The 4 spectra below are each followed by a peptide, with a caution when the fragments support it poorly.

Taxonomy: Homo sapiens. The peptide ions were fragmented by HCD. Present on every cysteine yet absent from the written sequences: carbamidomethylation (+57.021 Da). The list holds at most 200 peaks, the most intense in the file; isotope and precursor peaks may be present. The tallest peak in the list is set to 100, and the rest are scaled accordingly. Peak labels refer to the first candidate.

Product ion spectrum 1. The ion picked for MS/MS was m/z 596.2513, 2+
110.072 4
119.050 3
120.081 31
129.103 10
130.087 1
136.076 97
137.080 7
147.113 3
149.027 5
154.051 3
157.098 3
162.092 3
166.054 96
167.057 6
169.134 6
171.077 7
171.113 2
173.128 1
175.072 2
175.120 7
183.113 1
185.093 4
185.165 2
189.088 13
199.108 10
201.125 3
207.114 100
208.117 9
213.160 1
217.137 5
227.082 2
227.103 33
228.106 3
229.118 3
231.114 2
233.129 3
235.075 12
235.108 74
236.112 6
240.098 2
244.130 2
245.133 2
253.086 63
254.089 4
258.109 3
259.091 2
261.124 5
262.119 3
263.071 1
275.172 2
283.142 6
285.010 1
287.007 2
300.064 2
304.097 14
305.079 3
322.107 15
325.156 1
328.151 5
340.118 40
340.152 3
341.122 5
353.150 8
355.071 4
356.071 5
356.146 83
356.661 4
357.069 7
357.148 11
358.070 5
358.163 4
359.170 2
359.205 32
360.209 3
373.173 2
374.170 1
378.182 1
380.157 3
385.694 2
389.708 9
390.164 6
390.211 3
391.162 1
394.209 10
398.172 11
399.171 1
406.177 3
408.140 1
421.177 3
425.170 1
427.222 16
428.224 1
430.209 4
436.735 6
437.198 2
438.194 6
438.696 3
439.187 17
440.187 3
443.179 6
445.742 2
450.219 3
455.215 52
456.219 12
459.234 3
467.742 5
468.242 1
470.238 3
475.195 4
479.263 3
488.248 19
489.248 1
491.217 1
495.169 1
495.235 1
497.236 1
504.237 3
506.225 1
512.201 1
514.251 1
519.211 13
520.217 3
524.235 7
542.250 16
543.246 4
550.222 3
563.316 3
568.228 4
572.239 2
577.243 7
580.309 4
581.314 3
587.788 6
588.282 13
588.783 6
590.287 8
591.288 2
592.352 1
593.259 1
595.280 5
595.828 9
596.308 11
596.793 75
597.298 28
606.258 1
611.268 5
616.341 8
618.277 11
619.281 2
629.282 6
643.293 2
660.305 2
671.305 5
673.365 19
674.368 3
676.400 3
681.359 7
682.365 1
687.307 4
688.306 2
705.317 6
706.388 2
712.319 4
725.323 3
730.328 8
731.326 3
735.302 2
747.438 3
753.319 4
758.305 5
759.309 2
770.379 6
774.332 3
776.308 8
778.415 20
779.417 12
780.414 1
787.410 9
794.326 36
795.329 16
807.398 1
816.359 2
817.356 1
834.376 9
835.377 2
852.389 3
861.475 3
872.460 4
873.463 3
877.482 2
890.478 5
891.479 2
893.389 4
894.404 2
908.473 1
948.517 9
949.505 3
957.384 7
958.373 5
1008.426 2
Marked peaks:
166.05  y1 +M[Oxidation]
253.09  y2 +S
340.12  y3 +S
439.19  y4 +V
568.23  y5 +E
794.33  y7 +PE
957.38  y8 +Y
235.11  b2 +SF
398.17  b3 +Y
189.09  y2-64
235.08  y2-18
322.11  y3-18
421.18  y4-18
550.22  y5-18
730.33  y7-64
776.31  y7-18
893.39  y8-64
380.16  b3-18
606.26  b5-18
735.30  b6-18
834.38  b7-18
1008.43  b9-18
207.11  a2
175.07  int SS
199.11  int PE-28
201.13  int EV-28
227.10  int PE
229.12  int EV
233.13  int YP-28
259.09  int EE
261.12  int YP
340.15  int EEV-18
356.15  int PEE
358.16  int EEV
390.16  int YPE
455.22  int PEEV
519.21  int YPEE
542.25  int PEEVS
629.28  int PEEVSS
120.08  imm F
136.08  imm Y
137.08  imm Y M+1
167.06  y1 M+1
208.12  a2 M+1
228.11  int PE M+1
236.11  b2 M+1
254.09  y2 M+1
341.12  y3 M+1
357.15  int PEE M+1
359.17  int EEV M+1
399.17  b3 M+1
440.19  y4 M+1
456.22  int PEEV M+1
520.22  int YPEE M+1
731.33  y7-64 M+1
795.33  y7 M+1
835.38  b7-18 M+1
Best hit: SFYPEEVSSM[Oxidation] [high]
Chemical formula: C52H74N10O20S
Theoretical neutral mass: 1190.4802 Da
Explained intensity: 58%
Backbone bonds with an ion: 7 of 9
Order not fixed by the main ion series: S1-F2, P4-E5

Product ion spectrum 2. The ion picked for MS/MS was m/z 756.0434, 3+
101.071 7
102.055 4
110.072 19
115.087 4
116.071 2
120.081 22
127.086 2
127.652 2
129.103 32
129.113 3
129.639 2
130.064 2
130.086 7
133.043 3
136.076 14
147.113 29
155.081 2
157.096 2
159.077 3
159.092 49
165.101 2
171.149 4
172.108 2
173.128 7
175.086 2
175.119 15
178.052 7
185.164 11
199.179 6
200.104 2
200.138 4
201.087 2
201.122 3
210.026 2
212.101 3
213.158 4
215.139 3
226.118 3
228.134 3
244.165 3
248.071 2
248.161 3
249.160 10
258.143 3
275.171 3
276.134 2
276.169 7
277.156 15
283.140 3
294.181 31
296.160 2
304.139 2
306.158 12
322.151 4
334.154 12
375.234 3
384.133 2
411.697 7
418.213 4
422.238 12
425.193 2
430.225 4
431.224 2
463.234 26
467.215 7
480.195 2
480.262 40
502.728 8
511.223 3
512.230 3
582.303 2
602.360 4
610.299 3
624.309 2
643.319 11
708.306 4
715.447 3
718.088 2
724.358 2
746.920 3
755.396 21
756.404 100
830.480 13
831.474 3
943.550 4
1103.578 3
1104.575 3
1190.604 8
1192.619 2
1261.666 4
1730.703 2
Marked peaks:
175.12  y1 +R
276.17  y2 +T
375.23  y3 +V
602.36  y5 +NL
715.45  y6 +L
830.48  y7 +D
943.55  y8 +L
1103.58  y9 +C
1190.60  y10 +S
1261.67  y11 +A
322.15  b3 +PSH
708.31  b7
467.22  b9^2+ +PQ
502.73  b10^2+ +A
304.14  b3-18
157.10  a2
101.07  imm Q
110.07  imm H
129.11  imm R
133.04  imm C(cam)
1104.58  y9 M+1
Best hit: PSHMPTGPQAASCLDLNLVTR isolated at M+1 [fairly high]
Chemical formula: C95H157N29O31S2
Theoretical neutral mass: 2264.1042 Da
Explained intensity: 17%
Backbone bonds with an ion: 13 of 20
Order not fixed by the main ion series: P1-H3, M4-G7, P8-Q9, N17-L18

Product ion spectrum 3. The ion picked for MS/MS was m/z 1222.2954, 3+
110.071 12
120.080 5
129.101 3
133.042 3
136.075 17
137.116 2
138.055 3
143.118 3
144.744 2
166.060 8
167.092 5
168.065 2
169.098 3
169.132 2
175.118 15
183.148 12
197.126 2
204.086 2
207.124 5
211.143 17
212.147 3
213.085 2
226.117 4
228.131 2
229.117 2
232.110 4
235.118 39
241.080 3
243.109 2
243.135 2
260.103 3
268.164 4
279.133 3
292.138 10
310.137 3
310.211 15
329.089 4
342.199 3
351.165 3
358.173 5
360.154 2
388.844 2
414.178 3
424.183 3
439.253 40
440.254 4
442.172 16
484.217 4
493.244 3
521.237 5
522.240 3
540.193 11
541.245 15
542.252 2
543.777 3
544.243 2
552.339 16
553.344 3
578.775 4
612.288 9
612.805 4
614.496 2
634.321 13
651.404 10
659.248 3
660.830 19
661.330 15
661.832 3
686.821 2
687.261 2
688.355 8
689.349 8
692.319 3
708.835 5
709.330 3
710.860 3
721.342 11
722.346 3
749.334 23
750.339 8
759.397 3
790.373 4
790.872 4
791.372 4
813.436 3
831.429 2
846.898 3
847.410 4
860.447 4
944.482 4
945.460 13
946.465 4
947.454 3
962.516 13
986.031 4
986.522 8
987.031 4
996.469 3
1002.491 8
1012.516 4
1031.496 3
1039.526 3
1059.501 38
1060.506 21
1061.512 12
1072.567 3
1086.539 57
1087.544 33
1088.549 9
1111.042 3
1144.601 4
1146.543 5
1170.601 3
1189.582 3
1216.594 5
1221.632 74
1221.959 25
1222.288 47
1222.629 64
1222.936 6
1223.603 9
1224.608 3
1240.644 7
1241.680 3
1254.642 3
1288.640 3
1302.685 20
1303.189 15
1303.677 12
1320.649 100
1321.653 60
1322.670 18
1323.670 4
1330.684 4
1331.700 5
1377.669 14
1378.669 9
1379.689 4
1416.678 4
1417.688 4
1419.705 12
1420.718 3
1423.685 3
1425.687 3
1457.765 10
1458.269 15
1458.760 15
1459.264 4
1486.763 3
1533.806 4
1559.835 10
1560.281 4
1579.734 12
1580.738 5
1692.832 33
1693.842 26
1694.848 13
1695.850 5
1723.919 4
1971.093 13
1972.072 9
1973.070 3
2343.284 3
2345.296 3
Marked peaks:
175.12  y1 +R
688.36  y6
759.40  y7 +A
860.45  y8 +T
1086.54  y10 +PE
543.78  y10^2+
1320.65  y12 +PH
660.83  y12^2+
1419.71  y13 +V
831.43  y15^2+ +EL
986.03  y18^2+ +PLV
1302.69  y23^2+
1457.77  y26^2+ +PVN
791.37  b13^2+
944.48  b16-17^2+
1222.29  prec^3+
310.21  int PLV
342.20  int LVE
358.17  int PPY
424.18  int PYY
439.25  int PLVE
521.24  int PPYY
552.34  int PLVEL
634.32  int PPYYI
651.40  int PLVELV
110.07  imm H
133.04  imm C(cam)
136.08  imm Y
440.25  int PLVE M+1
522.24  int PPYY M+1
553.34  int PLVEL M+1
661.33  y12^2+ M+1
661.83  y12^2+ M+2
1087.54  y10 M+1
1088.55  y10 M+2
1222.63  prec^3+ M+1
1303.19  y23^2+ M+1
1321.65  y12 M+1
1420.72  y13 M+1
1458.27  y26^2+ M+1
1458.76  y26^2+ M+2
1459.26  y26^2+ M+3
Best hit: [Acetyl]-QCIVAHPVNPPYYIPLVELVPHPETAPTTVDR [fairly high]
Chemical formula: C168H258N42O48S
Theoretical neutral mass: 3663.8759 Da
Explained intensity: 45%
Backbone bonds with an ion: 12 of 31
Order not fixed by the main ion series: Q1-H6, P7-N9, P10-Y13, P15-V17, E18-L19, P21-H22, P23-E24, P27-D31

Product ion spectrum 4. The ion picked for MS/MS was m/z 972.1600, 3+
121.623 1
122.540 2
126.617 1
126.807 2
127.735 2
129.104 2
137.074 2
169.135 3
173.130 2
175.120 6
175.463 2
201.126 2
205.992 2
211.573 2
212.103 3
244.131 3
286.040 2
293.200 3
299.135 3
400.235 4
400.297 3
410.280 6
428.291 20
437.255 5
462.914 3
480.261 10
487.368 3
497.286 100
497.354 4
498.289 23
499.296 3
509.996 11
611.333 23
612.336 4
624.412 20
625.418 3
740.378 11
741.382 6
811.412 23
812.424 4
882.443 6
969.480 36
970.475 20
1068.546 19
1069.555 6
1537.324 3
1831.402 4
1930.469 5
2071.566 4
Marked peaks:
175.12  y1 +R
400.24  y3 +PQ
497.29  y4 +P
611.33  y5 +N
740.38  y6 +E
811.41  y7 +A
882.44  y8 +A
969.48  y9 +S
1068.55  y10 +V
428.29  b4
624.41  b6 +PV
480.26  y4-17
410.28  b4-18
400.30  a4
173.13  int SL-28
201.13  int SL
212.10  int PN
299.14  int PNS
498.29  y4 M+1
499.30  y4 M+2
612.34  y5 M+1
625.42  b6 M+1
741.38  y6 M+1
970.48  y9 M+1
1069.56  y10 M+1
Best hit: KSLVPVPNSSSSSSSSNSLVSAAENPPQR isolated at M+1 [medium]; or KSLVPVPNSSSSSSSSN[Deamidated]SLVSAAENPPQR [very low]; or KSLVPVPN[Deamidated]SSSSSSSSNSLVSAAENPPQR [very low]